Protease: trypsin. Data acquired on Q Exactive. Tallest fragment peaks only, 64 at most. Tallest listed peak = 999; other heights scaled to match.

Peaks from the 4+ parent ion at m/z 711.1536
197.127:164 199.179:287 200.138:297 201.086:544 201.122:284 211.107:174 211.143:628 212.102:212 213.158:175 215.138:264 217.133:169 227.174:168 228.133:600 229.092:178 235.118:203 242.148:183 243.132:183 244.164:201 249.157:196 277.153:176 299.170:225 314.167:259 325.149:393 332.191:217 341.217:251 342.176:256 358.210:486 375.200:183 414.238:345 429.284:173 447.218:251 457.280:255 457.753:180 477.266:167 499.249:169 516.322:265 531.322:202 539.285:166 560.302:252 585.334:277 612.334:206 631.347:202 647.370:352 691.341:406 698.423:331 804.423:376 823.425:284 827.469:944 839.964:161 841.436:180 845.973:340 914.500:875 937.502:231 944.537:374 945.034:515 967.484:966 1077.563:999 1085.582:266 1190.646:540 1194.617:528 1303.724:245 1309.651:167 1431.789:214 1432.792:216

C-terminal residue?
Arginine, i.e. R.

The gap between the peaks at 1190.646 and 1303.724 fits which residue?
Between the peaks lies a gap of 113.078, matching leucine or isoleucine (L/I), for which the residue mass is 113.084.

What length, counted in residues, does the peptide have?
Its length is 25 residues.

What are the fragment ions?
516.322 y4, 631.347 y5 +D, 827.469 y7 +PV, 414.238 y7++, 914.500 y8 +S, 457.753 y8++, 1077.563 y9 +Y, 539.285 y9++, 1190.646 y10 +L, 1303.724 y11 +L, 1431.789 y12 +Q, 944.537 y16++, 201.086 b2 +AE, 314.167 b3 +I, 499.249 b5 +AN, 612.334 b6 +L, 841.436 b8 +QT, 823.425 b8-H2O, 937.502 b9-NH3, 299.170 internal-IAN, 341.217 internal-VQL, 358.210 internal-PLF, 375.200 internal-FVQ, 447.218 internal-YSPV, 457.280 internal-PLFV, 477.266 internal-LLYS, 585.334 internal-PLFVQ, 698.423 internal-PLFVQL, 945.034 y16++ isotope, 1432.792 y12 isotope

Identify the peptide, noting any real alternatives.
  AEIANLQTIPLFVQLLYSPVDNVKR (high, 99%)